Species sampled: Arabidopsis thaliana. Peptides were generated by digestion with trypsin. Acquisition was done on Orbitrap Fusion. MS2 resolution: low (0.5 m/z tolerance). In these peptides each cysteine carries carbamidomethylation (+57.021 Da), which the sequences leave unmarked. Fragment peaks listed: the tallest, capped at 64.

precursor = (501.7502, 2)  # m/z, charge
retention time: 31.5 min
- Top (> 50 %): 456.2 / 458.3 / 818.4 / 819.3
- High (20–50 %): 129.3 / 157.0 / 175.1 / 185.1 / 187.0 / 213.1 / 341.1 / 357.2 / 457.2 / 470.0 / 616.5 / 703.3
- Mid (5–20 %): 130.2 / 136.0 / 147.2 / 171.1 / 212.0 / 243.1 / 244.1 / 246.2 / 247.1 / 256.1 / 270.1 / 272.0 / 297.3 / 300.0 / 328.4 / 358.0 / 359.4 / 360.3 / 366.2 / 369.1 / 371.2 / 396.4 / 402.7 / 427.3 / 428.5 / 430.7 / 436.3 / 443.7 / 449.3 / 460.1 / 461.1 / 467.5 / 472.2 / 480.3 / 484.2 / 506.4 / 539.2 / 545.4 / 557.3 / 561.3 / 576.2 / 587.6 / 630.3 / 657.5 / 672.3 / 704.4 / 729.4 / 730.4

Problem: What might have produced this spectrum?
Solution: SPDSCPLVK 0.99

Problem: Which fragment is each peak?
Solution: y1 (147.2) | a2 (157.0) | b2 (185.1) | y2 (246.2) | b3 (300.0) | y3 (359.4) | y4 (456.2) | y4 isotope (457.2) | y8^2+ (458.3) | y6 (703.3) | y6 isotope (704.4) | y7 (818.4) | y7 isotope (819.3)

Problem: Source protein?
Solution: Coatomer subunit zeta-2 (At3g09800, Q84LG4), residues 2 to 10 (not unique: other genes encoding it, 1).

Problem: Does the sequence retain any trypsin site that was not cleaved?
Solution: There are none.

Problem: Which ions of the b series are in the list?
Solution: b2 and b3.

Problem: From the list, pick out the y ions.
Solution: y1, y2, y3, y4, y6, y7 and y8.